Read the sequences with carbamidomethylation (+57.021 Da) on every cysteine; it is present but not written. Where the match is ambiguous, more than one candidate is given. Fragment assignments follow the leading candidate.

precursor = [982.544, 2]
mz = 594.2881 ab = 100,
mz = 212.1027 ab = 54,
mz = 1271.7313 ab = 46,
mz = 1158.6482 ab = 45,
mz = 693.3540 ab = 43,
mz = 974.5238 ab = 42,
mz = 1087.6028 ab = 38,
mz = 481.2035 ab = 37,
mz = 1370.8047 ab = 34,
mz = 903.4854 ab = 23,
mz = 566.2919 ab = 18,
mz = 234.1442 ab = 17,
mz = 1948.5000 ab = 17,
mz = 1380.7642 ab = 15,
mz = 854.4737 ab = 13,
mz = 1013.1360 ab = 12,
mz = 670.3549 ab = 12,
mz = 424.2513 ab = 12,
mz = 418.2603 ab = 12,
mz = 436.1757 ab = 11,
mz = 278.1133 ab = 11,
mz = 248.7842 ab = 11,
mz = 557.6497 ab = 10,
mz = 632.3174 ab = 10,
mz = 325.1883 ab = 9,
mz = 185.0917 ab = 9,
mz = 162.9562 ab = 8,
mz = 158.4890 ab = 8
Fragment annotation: 185.09 SP internal | 212.10 PN internal | 234.14 y2 | 325.19 PNI internal | 418.26 y4 | 424.25 PNIV internal | 481.20 b5 | 566.29 a6 | 594.29 b6 | 693.35 b7 | 903.49 y9 | 974.52 y10 | 1087.60 y11 | 1158.65 y12 | 1271.73 y13 | 1370.80 y14
Call: [Gln->pyro-Glu]-QASPNIVIALAGNKADLASK - fairly confident
Mods: cyclisation to pyroglutamate on the N-terminus
Calculated monoisotopic mass: 1963.0738 Da
Matched intensity: 80%
Bonds covered: 9 of 19
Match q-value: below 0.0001
From protein: Ras-related protein Rab-5C (RAB5C, P51148)
Species: Homo sapiens
Order not fixed by the main ion series: Q1-N5, G12-D16, L17-A18, S19-K20

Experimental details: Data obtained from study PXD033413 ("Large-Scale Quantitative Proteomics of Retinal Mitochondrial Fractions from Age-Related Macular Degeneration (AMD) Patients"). Taxon: Homo sapiens. Protein cleavage by trypsin. The mass spectrometer was Orbitrap Fusion Lumos.